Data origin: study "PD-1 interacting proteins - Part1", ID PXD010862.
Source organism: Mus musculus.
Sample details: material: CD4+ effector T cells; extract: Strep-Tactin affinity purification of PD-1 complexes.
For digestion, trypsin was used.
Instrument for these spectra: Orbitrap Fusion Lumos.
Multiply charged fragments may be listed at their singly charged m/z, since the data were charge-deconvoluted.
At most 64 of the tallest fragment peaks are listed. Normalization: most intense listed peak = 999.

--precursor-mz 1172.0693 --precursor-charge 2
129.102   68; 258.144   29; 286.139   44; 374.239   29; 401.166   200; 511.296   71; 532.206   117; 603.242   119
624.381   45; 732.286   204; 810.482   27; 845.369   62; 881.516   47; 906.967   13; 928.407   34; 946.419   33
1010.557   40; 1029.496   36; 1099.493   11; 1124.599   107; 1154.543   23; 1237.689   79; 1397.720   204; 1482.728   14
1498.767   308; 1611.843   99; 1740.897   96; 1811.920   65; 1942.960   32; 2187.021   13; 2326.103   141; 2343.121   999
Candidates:
* (cam)-VEDMAELTC(cam)LNEASVLHNLK (confidence 80%)
* VE(cam)DMAELTC(cam)LNEASVLHNLK (confidence 5%)
Positional isomers that this scan does not fully resolve.
Measured neutral mass: 2342.124 Da
Peak annotations (top candidate): y3 374.24, y4 511.30, y5 624.38, y7 810.48, y8 881.52, y9 1010.56, y10 1124.60, y11 1237.69, y12 1397.72, y13 1498.77, y14 1611.84, y15 1740.90, y16 1811.92, y17 1942.96, y18(2+) 1029.50, y19 2187.02, b2 286.14, b3 401.17, b4 532.21, b5 603.24, b6 732.29, b7 845.37, b8 946.42, b8-H2O 928.41, a1 129.10, a2 258.14, prec 2343.12